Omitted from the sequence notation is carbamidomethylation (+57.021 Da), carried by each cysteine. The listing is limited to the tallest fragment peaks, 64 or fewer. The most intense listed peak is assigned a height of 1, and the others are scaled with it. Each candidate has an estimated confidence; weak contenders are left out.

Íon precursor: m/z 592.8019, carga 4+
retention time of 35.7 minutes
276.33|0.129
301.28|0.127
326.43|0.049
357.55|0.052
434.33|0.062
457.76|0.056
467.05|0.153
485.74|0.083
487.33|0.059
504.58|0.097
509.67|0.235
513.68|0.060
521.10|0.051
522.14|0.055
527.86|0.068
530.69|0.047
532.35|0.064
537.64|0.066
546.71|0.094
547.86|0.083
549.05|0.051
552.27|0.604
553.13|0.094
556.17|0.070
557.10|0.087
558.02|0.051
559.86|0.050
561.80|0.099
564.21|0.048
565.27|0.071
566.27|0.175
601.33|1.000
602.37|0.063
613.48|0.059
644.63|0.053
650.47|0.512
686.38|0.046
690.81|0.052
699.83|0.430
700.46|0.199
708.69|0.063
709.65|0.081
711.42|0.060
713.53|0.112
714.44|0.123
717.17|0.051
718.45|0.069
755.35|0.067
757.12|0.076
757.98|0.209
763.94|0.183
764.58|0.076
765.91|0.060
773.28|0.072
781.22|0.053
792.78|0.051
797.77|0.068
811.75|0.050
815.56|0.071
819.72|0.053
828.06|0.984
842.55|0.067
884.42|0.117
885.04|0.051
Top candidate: SREPSRPSASDEVQQIPLDTR (99%)
Mods: none
Formula: C97H162N32O37
Precursor error: +0.3 ppm
Matched intensity: 56%
From protein: Radial spoke head 6 homolog A (RSPH6A, A0A287AGL6)
Protein's organism: Sus scrofa
Stretches of unproven order: S1-R6, P7-E12, L18-D19, T20-R21
Marked peaks: y2 (276.33), y5++ (301.28), b13+++ (467.05), y4 (504.58), b15+++ (552.27), y5 (601.33), y5 M+1 (602.37), b12++ (650.47), b13++ (699.83), b6 (713.53), y6 (714.44), b14++ (763.94), b15++ (828.06), y7 (842.55), b16++ (884.42)

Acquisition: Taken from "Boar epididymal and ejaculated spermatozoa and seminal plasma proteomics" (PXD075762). Taxonomy: Sus scrofa domesticus. Sample conditions: strain: Pietrain; material: ejaculated spermatozoa; health: mature fertile; fraction: gel band 3; extract: SDS extraction, SDS-PAGE in-gel tryptic digest. Cleaved with trypsin. Which instrument and fragmentation? LTQ Orbitrap Velos and CID. MS2 resolution: low (0.5 m/z tolerance).